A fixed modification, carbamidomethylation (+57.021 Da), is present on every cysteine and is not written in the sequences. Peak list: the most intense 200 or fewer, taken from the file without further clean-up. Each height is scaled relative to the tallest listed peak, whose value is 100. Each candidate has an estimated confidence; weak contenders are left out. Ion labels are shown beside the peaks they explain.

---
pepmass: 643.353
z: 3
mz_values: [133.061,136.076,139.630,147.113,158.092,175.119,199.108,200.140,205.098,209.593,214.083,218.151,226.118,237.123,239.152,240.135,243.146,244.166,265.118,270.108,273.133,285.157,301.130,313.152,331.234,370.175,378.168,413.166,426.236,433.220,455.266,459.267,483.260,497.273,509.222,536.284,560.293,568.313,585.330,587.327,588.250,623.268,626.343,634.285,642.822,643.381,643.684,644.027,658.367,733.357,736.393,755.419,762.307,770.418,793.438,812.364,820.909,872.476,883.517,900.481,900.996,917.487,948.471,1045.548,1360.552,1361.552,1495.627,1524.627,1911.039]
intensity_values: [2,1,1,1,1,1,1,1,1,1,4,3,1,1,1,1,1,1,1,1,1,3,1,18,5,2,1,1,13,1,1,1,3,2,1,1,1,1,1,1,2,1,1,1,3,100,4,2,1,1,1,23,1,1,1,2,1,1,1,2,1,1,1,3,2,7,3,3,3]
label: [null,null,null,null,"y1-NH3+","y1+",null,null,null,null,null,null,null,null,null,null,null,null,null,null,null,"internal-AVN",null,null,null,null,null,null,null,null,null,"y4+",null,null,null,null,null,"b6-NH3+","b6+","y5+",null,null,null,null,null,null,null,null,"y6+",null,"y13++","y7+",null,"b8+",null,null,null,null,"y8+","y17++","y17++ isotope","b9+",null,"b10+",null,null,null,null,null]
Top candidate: KGSALQQGFQKPAQAVNR
ID confidence: 99%
Mods: none; Elemental formula: C83H138N28O25; Monoisotopic mass: 1927.0388 Da; Share of listed intensity explained: 17%; Bonds covered: 11 of 17; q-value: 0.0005; Measured neutral mass: 1927.037 Da; Order not fixed by the main ion series: G2-L5, Q7-G8, A15-N17

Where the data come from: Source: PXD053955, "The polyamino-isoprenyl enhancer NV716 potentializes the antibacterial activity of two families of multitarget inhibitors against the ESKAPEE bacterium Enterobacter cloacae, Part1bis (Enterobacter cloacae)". Sampled organism(s): Enterobacter cloacae. Recorded for this sample: strain: ATCC 23355; material: cell lysate; extract: streptavidin enrichment of click-labelled proteins. The proteins underwent trypsin digestion. Spectra from Q Exactive Plus. Processing: isotope clusters collapsed and converted to charge 1; other peaks left as measured.